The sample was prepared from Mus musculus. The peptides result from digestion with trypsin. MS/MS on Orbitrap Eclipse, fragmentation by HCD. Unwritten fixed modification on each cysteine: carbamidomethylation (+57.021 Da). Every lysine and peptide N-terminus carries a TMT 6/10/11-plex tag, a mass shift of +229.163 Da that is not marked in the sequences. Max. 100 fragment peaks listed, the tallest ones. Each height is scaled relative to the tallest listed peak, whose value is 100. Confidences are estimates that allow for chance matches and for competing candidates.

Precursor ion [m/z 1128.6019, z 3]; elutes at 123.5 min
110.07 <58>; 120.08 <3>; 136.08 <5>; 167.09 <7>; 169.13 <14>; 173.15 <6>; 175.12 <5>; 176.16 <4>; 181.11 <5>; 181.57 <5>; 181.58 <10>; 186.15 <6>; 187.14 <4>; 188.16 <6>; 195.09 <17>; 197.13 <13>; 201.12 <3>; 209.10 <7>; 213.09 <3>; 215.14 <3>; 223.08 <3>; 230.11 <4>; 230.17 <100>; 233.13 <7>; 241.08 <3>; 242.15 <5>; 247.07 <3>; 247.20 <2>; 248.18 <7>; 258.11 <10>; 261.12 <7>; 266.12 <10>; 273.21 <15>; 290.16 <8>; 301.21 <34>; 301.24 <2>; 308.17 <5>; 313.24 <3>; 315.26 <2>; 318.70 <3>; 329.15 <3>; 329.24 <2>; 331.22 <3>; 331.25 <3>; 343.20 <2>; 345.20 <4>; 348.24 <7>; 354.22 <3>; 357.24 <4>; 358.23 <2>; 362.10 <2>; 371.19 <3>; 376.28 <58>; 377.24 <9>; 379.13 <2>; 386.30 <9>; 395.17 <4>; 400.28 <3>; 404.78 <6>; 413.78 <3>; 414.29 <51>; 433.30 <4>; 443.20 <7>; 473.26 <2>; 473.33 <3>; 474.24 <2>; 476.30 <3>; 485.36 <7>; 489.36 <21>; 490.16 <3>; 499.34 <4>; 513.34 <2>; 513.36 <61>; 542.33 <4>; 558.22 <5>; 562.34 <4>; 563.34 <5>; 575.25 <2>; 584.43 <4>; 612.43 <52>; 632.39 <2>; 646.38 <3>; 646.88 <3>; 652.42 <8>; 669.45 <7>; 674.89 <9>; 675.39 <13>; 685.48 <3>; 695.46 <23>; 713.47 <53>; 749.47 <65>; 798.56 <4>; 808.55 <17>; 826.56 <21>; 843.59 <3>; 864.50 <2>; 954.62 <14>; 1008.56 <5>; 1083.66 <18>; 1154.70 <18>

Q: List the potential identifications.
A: ALVVTIQEAHGLPVMDDQTQGSDPYIK
P(correct): 99%

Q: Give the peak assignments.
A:
imm(H)	110.07
imm(Y)	136.08
int HG-CO	167.09
int PV-CO	169.13
int AH-CO	181.11
int TI-CO	187.14
int HG	195.09
int PV	197.13
int VT	201.12
int AH	209.10
int DP	213.09
int TI	215.14
int QT	230.11
whole tag	230.17
int PY-CO	233.13
int IQ	242.15
int MD	247.07
int QE	258.11
int PY	261.12
int AHG	266.12
a1	273.21
b1	301.21
int HGL	308.17
int QEA	329.15
int TIQ	343.20
int MDD	362.10
int IQE	371.19
y1	376.28
a2	386.30
int EAHG	395.17
b2	414.29
int PVMD	443.20
a3	485.36
y2	489.36
int MDDQ	490.16
b3	513.36
int PVMDD	558.22
a4	584.43
b4	612.43
b10 2+	646.38
b10 2+ 13C	646.88
y3	652.42
b11 2+	674.89
b11 2+ 13C	675.39
a5	685.48
b5-H2O	695.46
b5	713.47
y4	749.47
a6	798.56
b6-H2O	808.55
b6	826.56
y5	864.50
b7	954.62
y7	1008.56
b8	1083.66
b9	1154.70

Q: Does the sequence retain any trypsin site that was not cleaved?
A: Zero missed sites.